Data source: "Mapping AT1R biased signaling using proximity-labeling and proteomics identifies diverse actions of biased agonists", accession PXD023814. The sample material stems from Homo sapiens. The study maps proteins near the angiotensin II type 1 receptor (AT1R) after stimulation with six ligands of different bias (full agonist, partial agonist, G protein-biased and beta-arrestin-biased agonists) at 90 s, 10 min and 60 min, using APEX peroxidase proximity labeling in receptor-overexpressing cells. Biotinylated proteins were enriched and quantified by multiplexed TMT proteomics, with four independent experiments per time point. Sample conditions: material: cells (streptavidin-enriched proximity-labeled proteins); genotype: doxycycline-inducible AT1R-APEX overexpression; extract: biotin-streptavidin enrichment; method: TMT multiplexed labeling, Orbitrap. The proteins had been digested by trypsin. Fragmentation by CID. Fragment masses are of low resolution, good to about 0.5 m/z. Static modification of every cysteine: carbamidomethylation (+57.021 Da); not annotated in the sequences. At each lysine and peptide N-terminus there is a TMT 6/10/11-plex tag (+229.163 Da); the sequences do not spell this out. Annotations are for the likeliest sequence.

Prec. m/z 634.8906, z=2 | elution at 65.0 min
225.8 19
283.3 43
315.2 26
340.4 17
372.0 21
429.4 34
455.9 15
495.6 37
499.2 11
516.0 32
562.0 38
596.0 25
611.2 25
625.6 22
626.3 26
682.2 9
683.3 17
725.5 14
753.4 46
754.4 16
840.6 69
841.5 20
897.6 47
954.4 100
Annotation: 372.0 [y4], 429.4 [y5 +G], 516.0 [y6 +S], 753.4 [b5], 840.6 [b6 +S], 897.6 [b7 +G], 954.4 [b8 +G], 499.2 [y6-NH3], 683.3 [y8-NH3], 315.2 [a1 or y3], 682.2 [b4 or y8-H2O], 625.6 [precursor-H2O++], 754.4 [b5 isotope], 841.5 [b6 isotope]
Interpretation: LIILASGGPQA
Probability: 99%
Not ruled out: none in contention
Modifications: only the fixed ones; Cleavages seen: 4 of 10; From protein: Catenin beta-1 (CTNNB1, P35222); Position in protein: 313-323; Cleavage: one end was not made by the enzyme; Order taken from the database: L1-A5, P9-A11